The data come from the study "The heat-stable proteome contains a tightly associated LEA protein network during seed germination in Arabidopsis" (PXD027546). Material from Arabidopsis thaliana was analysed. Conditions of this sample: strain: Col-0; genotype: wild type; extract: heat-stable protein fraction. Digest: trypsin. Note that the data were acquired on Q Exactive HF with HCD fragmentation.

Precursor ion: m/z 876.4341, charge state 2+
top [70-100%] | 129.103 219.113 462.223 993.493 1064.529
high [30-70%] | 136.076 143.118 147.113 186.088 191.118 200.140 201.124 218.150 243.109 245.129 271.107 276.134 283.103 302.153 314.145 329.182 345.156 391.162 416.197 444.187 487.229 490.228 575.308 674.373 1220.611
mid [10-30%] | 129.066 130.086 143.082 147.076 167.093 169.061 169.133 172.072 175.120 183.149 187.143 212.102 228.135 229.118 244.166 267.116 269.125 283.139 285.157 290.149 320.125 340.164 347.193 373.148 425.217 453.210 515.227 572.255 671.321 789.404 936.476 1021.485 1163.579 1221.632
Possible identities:
  FAAGNAGVAGFDVIDEAK (confidence 99%)
Elemental formula: C78H118N20O26 | Monoisotopic mass: 1750.8526 Da | Mass error: +0.6 ppm | Bond coverage: 14 of 17 | Measured neutral mass: 1750.854 Da | Residues the ladder does not order: F1-A2, G4-A6
Labelled peaks: 129.066: int. AG, 129.103: y1-H2O, 130.086: y1-NH3, 143.082: int. AA, 147.113: y1, 172.072: int. GN, 186.088: int. NA, 191.118: a2, 200.140: y2-H2O, 201.124: y2-NH3, 218.150: y2, 219.113: b2, 228.135: int. AGV, 229.118: int. ID, 243.109: int. AGN, 276.134: int. AGF, 285.157: int. GVAG, 290.149: b3, 314.145: int. AAGN, 320.125: int. GFD, 329.182: y3-H2O, 347.193: y3, 391.162: int. AGFD, 444.187: b5-NH3, 462.223: y4, 515.227: b6-NH3, 572.255: b7-NH3, 575.308: y5, 671.321: b8-NH3, 674.373: y6, 789.404: y7, 936.476: y8, 993.493: y9, 1064.529: y10, 1163.579: y11, 1220.611: y12